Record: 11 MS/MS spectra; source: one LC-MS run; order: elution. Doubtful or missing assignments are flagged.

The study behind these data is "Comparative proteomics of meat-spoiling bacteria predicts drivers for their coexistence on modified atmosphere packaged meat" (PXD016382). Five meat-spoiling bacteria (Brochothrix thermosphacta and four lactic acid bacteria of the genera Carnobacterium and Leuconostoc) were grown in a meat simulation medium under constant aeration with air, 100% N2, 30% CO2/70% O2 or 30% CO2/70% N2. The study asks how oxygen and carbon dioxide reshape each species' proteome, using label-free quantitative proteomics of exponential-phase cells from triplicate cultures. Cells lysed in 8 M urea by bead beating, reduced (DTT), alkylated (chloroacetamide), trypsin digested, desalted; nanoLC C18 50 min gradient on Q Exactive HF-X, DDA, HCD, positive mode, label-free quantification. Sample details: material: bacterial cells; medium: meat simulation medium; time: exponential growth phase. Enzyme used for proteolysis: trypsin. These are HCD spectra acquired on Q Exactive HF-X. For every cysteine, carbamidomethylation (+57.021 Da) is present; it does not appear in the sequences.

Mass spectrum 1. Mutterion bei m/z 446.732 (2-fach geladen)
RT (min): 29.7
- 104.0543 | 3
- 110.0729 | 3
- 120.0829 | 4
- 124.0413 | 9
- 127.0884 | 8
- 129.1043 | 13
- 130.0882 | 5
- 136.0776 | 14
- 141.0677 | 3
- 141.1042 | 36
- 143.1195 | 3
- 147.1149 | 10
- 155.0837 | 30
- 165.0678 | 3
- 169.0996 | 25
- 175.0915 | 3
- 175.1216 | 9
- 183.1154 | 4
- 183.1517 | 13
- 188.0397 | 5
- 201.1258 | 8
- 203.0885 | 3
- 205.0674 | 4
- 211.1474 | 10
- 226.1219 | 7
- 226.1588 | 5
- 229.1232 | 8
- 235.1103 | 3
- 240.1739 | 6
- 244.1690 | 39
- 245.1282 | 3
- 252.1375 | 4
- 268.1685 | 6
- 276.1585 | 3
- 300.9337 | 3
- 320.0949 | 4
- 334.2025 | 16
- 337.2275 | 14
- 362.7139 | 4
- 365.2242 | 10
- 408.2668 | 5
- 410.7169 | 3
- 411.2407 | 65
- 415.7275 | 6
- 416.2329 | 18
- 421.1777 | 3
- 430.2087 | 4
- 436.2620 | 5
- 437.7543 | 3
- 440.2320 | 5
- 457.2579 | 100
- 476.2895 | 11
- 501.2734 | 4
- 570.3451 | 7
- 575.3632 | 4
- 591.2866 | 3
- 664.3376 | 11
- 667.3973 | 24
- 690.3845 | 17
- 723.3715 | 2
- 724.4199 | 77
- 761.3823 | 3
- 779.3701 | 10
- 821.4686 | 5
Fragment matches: y1 at 147.1149, y2 at 244.1690, y5 at 501.2734, y6 at 664.3376, y7 at 779.3701, b2 at 229.1232, y1-H2O at 129.1043, y1-NH3 at 130.0882, y2-H2O at 226.1588, a2 at 201.1258, imm Y at 136.0776
Assignment: IDYAADPK (90%)
Formula: C40H61N9O14

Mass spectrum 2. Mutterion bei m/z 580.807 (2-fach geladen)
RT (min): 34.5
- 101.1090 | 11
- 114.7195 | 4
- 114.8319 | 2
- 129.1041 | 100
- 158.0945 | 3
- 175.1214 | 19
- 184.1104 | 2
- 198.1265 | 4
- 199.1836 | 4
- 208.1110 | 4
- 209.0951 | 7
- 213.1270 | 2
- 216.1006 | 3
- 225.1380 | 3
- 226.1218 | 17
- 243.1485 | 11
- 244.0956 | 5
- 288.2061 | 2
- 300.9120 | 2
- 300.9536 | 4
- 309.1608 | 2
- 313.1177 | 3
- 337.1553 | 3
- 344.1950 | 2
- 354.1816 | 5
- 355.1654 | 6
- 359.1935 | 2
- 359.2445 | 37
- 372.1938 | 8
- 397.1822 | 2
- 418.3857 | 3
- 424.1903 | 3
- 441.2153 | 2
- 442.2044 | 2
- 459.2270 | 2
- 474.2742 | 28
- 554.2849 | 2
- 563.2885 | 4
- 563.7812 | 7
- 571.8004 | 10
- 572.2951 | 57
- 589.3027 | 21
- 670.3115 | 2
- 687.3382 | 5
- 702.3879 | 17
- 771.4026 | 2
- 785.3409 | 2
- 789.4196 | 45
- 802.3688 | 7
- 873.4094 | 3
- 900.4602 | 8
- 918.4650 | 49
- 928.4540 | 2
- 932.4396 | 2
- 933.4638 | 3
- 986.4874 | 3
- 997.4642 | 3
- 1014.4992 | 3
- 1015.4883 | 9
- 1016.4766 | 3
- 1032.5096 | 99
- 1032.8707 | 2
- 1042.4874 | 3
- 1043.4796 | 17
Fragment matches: y1 at 175.1214, y2 at 288.2061, y3 at 359.2445, y4 at 474.2742, y5 at 589.3027, y6 at 702.3879, y7 at 789.4196, y8 at 918.4650, y9 at 1032.5096, b2 at 243.1485, b3 at 372.1938, b4 at 459.2270, b6 at 687.3382, b7 at 802.3688, b8 at 873.4094, b9 at 986.4874, y1-NH3 at 158.0945, y7-H2O at 771.4026, y8-H2O at 900.4602, y9-H2O at 1014.4992, y9-NH3 at 1015.4883, b2-H2O at 225.1380, b2-NH3 at 226.1218, b3-H2O at 354.1816, b3-NH3 at 355.1654, b4-H2O at 441.2153, b4-NH3 at 442.2044, b6-NH3 at 670.3115, b7-NH3 at 785.3409, a1 at 101.1090, a3 at 344.1950, prec-H2O++ at 571.8004, prec-NH3++ at 572.2951, NE-CO internal at 216.1006, NE internal at 244.0956
Assignment: KNESLDDALR (99%)
Formula: C47H81N15O19

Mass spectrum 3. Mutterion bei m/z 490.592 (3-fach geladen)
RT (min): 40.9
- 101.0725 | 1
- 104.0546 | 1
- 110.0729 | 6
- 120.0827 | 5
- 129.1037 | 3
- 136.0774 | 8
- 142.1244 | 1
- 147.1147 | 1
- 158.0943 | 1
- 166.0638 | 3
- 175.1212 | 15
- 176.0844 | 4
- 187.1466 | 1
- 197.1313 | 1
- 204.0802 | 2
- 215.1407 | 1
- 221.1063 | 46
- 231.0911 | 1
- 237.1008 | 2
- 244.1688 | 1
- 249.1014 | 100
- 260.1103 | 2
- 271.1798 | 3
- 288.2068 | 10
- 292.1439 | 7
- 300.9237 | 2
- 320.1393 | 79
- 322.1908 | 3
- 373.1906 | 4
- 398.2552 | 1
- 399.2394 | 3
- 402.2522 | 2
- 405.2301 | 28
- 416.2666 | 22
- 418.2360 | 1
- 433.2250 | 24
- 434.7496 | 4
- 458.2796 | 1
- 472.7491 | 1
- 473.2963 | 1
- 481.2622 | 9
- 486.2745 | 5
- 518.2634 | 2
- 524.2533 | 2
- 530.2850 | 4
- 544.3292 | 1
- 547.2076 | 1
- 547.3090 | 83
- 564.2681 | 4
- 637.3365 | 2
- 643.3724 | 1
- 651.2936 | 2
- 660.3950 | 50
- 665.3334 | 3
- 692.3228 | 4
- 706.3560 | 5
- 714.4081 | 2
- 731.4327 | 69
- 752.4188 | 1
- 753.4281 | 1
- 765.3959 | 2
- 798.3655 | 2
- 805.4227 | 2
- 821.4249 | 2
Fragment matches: y1 at 147.1147, y4 at 518.2634, y5 at 665.3334, y7 at 821.4249, b3 at 373.1906, b4 at 486.2745, b6 at 706.3560, b7 at 805.4227, y1-H2O at 129.1037, a4 at 458.2796, imm Q at 101.0725, imm F at 120.0827, imm Y at 136.0774
Assignment: RSEIYGVFNEQK (90%)
Formula: C65H100N18O21
Looks chimeric with: HEQNAAFMAAGIGR (3+), giving y1 at 175.1212, y4 at 402.2522, y6 at 544.3292, b6 at 651.2936, b7 at 798.3655

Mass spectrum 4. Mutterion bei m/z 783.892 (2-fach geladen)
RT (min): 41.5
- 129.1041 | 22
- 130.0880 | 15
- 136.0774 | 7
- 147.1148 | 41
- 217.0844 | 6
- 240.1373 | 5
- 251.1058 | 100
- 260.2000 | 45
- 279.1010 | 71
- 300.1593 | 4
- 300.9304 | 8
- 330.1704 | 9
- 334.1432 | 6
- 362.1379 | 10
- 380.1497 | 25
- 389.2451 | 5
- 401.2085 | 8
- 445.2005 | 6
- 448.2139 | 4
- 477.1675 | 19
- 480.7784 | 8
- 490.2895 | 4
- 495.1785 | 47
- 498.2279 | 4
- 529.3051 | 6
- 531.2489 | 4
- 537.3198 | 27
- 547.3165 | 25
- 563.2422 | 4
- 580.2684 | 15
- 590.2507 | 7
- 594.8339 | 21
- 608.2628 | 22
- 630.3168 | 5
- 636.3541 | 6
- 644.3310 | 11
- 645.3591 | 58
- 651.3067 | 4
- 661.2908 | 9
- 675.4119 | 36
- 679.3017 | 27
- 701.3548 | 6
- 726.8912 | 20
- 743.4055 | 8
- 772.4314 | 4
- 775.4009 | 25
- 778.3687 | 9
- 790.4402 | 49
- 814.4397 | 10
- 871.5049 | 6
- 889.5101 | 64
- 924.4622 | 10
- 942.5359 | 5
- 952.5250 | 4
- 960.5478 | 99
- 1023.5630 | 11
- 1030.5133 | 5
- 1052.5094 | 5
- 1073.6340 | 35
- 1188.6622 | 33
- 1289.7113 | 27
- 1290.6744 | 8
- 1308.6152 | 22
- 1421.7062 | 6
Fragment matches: y1 at 147.1148, y10 at 1052.5094, y1-NH3 at 130.0880
Assignment: IGGTWQGENTAGTFK (60%)

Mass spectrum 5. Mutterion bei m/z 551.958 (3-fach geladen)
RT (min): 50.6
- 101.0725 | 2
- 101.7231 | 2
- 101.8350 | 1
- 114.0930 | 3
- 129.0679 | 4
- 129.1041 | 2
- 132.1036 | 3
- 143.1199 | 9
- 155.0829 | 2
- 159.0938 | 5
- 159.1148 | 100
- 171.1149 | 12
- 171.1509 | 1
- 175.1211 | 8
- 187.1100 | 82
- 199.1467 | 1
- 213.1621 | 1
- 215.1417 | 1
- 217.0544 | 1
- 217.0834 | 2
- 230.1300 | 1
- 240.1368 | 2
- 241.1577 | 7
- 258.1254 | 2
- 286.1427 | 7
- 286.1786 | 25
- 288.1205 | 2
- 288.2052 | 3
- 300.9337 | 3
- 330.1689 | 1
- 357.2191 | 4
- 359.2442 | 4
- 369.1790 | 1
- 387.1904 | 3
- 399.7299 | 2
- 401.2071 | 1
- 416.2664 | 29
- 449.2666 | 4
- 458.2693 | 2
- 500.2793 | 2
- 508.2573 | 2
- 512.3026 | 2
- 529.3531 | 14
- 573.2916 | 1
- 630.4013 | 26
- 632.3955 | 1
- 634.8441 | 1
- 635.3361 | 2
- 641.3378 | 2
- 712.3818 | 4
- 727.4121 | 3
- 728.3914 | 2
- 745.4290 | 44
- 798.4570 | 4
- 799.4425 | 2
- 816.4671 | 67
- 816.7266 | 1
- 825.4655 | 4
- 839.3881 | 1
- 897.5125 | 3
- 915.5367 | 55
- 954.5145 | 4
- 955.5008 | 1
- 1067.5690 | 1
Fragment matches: y1 at 175.1211, y4 at 512.3026, y5 at 641.3378, y6 at 712.3818, y7 at 825.4655, y8 at 954.5145, y11++ at 634.8441, b2 at 129.0679, a2 at 101.0725, imm W at 159.0938
Assignment: GAAWNSIEIAESLHR (90%)
Formula: C72H112N22O23
Looks chimeric with: SVVADTLGALR (2+), giving b2 at 187.1100, b3 at 286.1786, y2 at 288.2052, b4 at 357.2191, y3 at 359.2442, y4 at 416.2664, y5 at 529.3531, b6 at 573.2916, y6 at 630.4013, y7 at 745.4290, y8 at 816.4671, y9 at 915.5367

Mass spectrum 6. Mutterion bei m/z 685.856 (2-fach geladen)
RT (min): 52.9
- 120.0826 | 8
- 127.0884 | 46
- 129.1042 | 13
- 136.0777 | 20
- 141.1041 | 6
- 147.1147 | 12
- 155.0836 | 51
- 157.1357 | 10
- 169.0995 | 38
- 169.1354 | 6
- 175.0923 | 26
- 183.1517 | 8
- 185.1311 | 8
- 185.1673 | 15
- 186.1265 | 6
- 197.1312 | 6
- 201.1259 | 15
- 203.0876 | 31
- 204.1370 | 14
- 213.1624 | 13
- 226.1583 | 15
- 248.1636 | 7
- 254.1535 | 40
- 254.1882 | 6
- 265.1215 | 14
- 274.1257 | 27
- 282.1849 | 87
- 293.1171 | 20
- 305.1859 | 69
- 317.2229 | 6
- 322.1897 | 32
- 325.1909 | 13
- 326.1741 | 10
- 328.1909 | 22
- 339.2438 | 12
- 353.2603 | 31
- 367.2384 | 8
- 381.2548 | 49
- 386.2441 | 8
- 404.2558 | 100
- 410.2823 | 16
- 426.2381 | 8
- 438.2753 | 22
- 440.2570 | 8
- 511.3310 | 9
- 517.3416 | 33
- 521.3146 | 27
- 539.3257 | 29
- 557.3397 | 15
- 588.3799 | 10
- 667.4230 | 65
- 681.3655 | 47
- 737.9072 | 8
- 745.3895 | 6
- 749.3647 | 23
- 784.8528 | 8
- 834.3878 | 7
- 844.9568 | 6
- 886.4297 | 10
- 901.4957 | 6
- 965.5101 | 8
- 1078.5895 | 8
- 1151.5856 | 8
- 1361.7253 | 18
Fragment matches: y1 at 147.1147, y3 at 317.2229, y8 at 965.5101, y9 at 1078.5895, b2 at 293.1171, y1-H2O at 129.1042, a2 at 265.1215, imm Y at 136.0777
Assignment: YELYDLEQAVK (90%)
Formula: C63H95N13O21
Looks chimeric with: GPVIVDIPIDYKDNQALGK (3+), giving b2 at 155.0836, y2 at 204.1370, b3 at 254.1535, b4 at 367.2384, y7 at 745.3895, y10 at 1151.5856, y12 at 1361.7253

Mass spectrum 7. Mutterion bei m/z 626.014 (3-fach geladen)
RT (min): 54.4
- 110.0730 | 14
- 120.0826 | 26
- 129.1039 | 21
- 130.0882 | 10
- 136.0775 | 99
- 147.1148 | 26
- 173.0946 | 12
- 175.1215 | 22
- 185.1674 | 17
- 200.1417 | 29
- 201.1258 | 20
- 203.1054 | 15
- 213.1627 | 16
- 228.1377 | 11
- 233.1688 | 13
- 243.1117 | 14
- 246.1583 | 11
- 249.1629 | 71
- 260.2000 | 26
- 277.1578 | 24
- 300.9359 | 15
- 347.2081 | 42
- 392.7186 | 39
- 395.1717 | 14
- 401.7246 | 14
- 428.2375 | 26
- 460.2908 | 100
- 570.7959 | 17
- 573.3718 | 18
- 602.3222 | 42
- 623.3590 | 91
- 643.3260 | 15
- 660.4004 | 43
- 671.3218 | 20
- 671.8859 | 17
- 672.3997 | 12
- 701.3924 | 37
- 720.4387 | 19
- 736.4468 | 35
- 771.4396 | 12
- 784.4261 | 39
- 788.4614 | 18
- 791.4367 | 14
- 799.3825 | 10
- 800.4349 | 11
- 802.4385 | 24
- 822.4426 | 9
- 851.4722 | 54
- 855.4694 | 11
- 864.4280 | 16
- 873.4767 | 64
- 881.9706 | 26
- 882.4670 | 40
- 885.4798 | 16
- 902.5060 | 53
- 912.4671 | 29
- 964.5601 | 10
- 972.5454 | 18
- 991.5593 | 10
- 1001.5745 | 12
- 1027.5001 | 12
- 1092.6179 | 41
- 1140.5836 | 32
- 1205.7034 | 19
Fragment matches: y1 at 175.1215, y2 at 246.1583, y3 at 347.2081, y4 at 460.2908, y5 at 623.3590, y6 at 736.4468, y7 at 851.4722, y8 at 964.5601, y10 at 1092.6179, y11 at 1205.7034, y12++ at 671.8859, y14++ at 800.4349, y15++ at 881.9706, b2 at 277.1578, b5 at 671.3218, b8 at 912.4671, b10 at 1140.5836, b10++ at 570.7959, y14-H2O++ at 791.4367, a2 at 249.1629, a5 at 643.3260, TA internal at 173.0946, EQH internal at 395.1717, imm H at 110.0730, imm Y at 136.0775, y15++ M+1 at 882.4670
Assignment: IYEQHLGAIDLYLTAR (99%)
Formula: C86H134N22O25
Looks chimeric with: KGSESLVTAVNQSIAEIK (3+), giving y1 at 147.1148, y2 at 260.2000, y5 at 573.3718, b6 at 602.3222, y6 at 660.4004, b7 at 701.3924, y7 at 788.4614, b8 at 802.4385, b9 at 873.4767, y8 at 902.5060, b10 at 972.5454, y9 at 1001.5745

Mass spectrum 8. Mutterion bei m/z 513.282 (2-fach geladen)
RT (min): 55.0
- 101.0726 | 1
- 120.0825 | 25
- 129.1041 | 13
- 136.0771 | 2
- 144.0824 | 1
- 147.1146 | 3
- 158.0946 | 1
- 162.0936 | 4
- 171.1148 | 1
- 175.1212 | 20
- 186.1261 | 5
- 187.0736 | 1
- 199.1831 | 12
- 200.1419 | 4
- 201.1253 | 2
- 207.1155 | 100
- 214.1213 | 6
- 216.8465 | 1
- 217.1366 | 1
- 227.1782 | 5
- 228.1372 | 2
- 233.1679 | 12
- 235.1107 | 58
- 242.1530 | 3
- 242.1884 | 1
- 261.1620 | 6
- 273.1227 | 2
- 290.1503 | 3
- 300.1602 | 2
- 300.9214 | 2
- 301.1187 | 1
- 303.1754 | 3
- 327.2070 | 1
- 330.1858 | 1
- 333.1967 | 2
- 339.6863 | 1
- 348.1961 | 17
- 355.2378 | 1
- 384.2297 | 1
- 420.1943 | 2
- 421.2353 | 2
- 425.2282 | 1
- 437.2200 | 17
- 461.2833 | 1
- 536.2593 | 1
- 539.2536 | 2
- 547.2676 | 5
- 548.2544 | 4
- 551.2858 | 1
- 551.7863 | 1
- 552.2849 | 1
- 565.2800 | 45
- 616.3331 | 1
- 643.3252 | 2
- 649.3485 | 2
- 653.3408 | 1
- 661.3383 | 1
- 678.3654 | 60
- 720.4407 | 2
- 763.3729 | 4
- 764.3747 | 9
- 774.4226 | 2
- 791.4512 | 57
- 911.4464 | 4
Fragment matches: y1 at 175.1212, y2 at 290.1503, y3 at 437.2200, y4 at 565.2800, y5 at 678.3654, y5++ at 339.6863, y6 at 791.4512, b2 at 235.1107, b3 at 348.1961, b4 at 461.2833, y1-NH3 at 158.0946, y2-NH3 at 273.1227, y3-NH3 at 420.1943, y4-H2O at 547.2676, y4-NH3 at 548.2544, y5-NH3 at 661.3383, y6-NH3 at 774.4226, b3-H2O at 330.1858, a2 at 207.1155, LL-CO internal at 199.1831, LL internal at 227.1782, FL-CO internal at 233.1679, LQ internal at 242.1530, FL internal at 261.1620, LLQ internal at 355.2378, imm Q at 101.0726, imm F at 120.0825
Assignment: SFLLQFDR (99%)
Formula: C48H72N12O13

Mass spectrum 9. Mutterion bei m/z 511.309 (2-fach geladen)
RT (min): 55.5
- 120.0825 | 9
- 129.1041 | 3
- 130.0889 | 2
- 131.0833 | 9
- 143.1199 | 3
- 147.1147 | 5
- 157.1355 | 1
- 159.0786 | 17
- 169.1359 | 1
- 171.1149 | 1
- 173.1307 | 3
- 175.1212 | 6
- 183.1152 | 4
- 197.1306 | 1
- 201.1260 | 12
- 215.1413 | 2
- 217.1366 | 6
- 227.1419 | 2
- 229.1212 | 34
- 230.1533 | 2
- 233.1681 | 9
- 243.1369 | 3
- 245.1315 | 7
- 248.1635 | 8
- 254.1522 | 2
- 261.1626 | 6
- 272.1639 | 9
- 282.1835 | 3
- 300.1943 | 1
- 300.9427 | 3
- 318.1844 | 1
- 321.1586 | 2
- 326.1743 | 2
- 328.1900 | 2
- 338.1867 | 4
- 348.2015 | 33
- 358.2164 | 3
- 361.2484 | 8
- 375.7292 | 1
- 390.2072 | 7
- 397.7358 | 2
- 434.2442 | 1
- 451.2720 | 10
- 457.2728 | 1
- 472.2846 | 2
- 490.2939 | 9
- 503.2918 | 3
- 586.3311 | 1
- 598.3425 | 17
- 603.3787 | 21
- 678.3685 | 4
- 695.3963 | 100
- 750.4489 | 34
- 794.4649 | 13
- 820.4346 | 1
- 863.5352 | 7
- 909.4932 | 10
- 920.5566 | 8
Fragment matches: y1 at 147.1147, y2 at 248.1635, y3 at 361.2484, y4 at 490.2939, y5 at 603.3787, y6 at 750.4489, y6++ at 375.7292, y7 at 863.5352, y8 at 920.5566, b2 at 159.0786, b3 at 272.1639, y1-H2O at 129.1041, y1-NH3 at 130.0889, y2-H2O at 230.1533, y4-H2O at 472.2846, b3-H2O at 254.1522, a2 at 131.0833, GLF internal at 318.1844, FLE internal at 390.2072, LELT internal at 457.2728, LFLE internal at 503.2918, imm F at 120.0825
Assignment: TGLFLELTK (99%)
Formula: C48H80N10O14

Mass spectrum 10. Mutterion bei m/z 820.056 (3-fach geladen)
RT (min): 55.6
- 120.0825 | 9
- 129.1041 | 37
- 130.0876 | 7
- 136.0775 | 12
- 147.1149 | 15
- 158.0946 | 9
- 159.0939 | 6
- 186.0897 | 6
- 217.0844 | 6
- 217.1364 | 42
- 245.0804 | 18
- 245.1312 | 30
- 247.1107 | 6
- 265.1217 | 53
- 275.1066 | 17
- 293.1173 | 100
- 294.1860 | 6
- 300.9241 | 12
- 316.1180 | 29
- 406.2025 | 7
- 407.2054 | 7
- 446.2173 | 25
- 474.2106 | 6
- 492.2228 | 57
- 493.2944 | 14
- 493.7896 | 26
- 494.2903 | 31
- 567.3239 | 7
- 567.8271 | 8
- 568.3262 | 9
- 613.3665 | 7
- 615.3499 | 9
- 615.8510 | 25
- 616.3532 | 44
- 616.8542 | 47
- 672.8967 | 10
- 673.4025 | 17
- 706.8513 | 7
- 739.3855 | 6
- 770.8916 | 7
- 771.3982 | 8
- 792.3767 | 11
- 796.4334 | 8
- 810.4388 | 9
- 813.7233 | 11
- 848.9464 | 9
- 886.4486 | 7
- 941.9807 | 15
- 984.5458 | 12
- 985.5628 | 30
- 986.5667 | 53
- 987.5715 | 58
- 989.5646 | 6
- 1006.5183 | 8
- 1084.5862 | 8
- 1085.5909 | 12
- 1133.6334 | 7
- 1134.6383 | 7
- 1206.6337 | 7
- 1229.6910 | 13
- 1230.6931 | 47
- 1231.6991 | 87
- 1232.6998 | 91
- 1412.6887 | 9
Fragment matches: y1 at 147.1149, y2 at 294.1860, y6 at 796.4334, y12 at 1412.6887, y12++ at 706.8513, y13++ at 770.8916, y15++ at 848.9464, y16++ at 941.9807, y17++ at 1006.5183, b2 at 245.0804, b3 at 316.1180, y1-H2O at 129.1041, y1-NH3 at 130.0876, y3-NH3 at 406.2025, a2 at 217.0844, imm F at 120.0825, imm Y at 136.0775, imm W at 159.0939, y13++ M+1 at 771.3982
Assignment: DEAMEWGVKPGDM[Oxidation]VTPYIEFK (90%)
Formula: C111H164N24O35S2

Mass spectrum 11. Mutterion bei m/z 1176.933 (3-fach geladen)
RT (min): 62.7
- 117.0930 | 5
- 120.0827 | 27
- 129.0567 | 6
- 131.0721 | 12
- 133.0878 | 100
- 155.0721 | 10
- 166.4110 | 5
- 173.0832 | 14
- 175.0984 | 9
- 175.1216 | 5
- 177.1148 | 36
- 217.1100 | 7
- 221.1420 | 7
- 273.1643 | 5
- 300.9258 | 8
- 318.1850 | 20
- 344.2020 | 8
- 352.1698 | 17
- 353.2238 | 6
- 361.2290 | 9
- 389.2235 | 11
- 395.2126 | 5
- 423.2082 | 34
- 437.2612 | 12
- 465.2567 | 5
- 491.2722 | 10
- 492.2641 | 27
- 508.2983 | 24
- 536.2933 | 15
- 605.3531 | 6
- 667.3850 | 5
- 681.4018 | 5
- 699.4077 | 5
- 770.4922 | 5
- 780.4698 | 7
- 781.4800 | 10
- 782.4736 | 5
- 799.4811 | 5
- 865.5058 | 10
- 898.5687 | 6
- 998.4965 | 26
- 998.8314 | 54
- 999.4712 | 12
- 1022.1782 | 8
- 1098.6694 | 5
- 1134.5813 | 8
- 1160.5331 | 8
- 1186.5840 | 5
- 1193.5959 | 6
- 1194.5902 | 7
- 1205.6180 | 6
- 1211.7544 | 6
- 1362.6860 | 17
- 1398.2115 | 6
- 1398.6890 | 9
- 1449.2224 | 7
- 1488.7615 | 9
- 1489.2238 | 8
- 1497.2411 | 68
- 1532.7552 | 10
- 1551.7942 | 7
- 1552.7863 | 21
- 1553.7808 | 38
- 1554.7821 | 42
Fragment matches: y1 at 175.1216, y3 at 395.2126, y4 at 492.2641, y5 at 605.3531, y7 at 865.5058, y21++ at 1205.6180, y24++ at 1362.6860, y25++ at 1398.2115, y27++ at 1497.2411, y28++ at 1532.7552, b3 at 318.1850, b4 at 465.2567, b5 at 536.2933, y13-NH3 at 1551.7942, a4 at 437.2612, a5 at 508.2983, GFF internal at 352.1698, GFFA internal at 423.2082, imm F at 120.0827
Assignment: LGFFAPTAGQEASQLASHFAMEKEDFLLPGYR (60%)